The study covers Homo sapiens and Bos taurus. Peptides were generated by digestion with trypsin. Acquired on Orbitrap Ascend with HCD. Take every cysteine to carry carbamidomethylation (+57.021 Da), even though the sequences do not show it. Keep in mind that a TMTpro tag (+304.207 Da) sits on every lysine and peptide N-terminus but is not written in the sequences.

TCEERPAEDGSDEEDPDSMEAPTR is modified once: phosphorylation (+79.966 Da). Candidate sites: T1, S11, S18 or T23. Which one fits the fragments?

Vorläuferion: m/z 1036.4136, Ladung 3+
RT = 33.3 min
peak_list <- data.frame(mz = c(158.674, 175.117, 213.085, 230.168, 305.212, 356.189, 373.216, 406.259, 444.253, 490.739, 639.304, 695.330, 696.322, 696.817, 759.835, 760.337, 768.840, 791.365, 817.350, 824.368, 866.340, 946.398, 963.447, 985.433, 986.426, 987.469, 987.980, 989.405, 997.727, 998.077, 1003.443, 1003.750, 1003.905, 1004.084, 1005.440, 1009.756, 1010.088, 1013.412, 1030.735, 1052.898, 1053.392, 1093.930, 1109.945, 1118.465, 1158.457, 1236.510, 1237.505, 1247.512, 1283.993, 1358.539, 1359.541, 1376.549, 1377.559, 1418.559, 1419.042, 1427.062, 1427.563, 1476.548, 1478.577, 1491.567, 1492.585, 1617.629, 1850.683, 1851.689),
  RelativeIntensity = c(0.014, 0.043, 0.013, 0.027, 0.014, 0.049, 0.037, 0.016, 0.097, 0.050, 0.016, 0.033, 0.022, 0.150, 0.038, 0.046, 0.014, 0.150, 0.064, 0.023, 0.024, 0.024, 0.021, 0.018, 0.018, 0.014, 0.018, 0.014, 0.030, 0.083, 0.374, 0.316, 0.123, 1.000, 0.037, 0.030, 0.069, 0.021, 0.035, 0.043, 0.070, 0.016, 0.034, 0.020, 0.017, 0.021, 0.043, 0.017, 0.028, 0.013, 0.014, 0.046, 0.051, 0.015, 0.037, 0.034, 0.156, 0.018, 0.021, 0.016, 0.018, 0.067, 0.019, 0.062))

The site that agrees with y7 at 791.365, y9 at 1003.443 and y12 at 1376.549 is S11 and not S18. A modification at S11 accounts for b5++ at 490.739, b3 at 695.330 and b9++ at 696.817, whereas one at T1 does not. The evidence from y4 at 444.253, y7 at 791.365 and y9 at 1003.443 fits S11 and not T23. The modification is located at S11, i.e. TCEERPAEDGS[+79.9663]DEEDPDSMEAPTR.

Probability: 99%
Matched peaks: 175.117: y1, 213.085: int DP, 305.212: cleaved tag, 356.189: y3-NH3, 373.216: y3, 406.259: b1, 444.253: y4, 490.739: b5++, 639.304: b8++, 695.330: b3, 696.817: b9++, 759.835: b11-H3PO4++, 760.337: b11-H3PO4++ M+1, 791.365: y7, 817.350: b12-H3PO4++, 824.368: b4, 866.340: b12++, 946.398: b14-H3PO4++, 963.447: b5-NH3, 985.433: y9-H2O, 1003.443: y9, 1003.750: p-H3PO4+++, 1003.905: b15-H3PO4++, 1004.084: p-H3PO4+++ M+1, 1030.735: p-NH3+++, 1052.898: b15++, 1053.392: b15++ M+1, 1109.945: b17-H3PO4++, 1118.465: y10, 1247.512: y11, 1358.539: y12-H2O, 1359.541: y12-H2O M+1, 1376.549: y12, 1377.559: y12 M+1, 1491.567: y13, 1617.629: y15-H3PO4